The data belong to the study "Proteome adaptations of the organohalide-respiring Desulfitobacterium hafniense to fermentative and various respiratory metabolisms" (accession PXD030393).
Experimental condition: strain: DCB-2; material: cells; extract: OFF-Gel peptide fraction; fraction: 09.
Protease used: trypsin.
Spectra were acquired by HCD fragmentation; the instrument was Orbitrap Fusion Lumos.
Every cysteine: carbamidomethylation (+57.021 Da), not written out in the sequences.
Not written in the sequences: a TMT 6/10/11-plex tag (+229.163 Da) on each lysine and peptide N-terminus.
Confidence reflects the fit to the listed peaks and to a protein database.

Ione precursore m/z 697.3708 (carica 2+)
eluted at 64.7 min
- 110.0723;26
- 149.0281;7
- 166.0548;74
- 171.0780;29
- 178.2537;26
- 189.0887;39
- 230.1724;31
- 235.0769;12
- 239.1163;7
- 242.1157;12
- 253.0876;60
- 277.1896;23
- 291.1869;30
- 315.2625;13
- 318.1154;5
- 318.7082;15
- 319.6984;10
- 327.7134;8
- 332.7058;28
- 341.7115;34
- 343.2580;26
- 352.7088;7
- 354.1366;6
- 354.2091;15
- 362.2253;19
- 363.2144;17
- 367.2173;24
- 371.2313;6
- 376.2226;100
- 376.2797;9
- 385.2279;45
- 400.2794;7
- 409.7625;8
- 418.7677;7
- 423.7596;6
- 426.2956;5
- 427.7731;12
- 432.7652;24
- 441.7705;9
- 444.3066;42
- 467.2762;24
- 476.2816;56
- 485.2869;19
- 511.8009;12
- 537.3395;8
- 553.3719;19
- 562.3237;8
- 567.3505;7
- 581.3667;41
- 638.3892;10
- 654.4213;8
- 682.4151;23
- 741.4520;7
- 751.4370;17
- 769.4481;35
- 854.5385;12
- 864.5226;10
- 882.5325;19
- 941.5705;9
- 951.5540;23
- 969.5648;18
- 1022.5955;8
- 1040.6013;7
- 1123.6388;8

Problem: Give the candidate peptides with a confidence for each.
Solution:
1. LTHTSLSATSM(ox)	very strong

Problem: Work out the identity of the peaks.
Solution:
110.0723,immonium H
166.0548,y_1
189.0887,y_2-CH4SO
230.1724,whole tag
235.0769,y_2-H2O
239.1163,internal-TH
253.0876,y_2
315.2625,a_1
343.2580,b_1
354.1366,y_3
376.2226,b_5-H2O^2
385.2279,b_5^2
426.2956,b_2-H2O
432.7652,b_6-H2O^2
441.7705,b_6^2
444.3066,b_2
476.2816,b_7-H2O^2
485.2869,b_7^2
511.8009,b_8-H2O^2
553.3719,a_3
562.3237,b_9-H2O^2
581.3667,b_3
654.4213,a_4
682.4151,b_4
741.4520,a_5
751.4370,b_5-H2O
769.4481,b_5
854.5385,a_6
864.5226,b_6-H2O
882.5325,b_6
941.5705,a_7
951.5540,b_7-H2O
969.5648,b_7
1022.5955,b_8-H2O
1040.6013,b_8
1123.6388,b_9-H2O

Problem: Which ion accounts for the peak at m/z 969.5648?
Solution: The annotation at m/z 969.5648 is b_7, which stands for the first 7 residues (LTHTSLS), charge 1+.

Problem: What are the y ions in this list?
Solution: y1, y2 and y3.

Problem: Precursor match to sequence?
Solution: Calculated m/z: 697.3634; error: +10.7 ppm.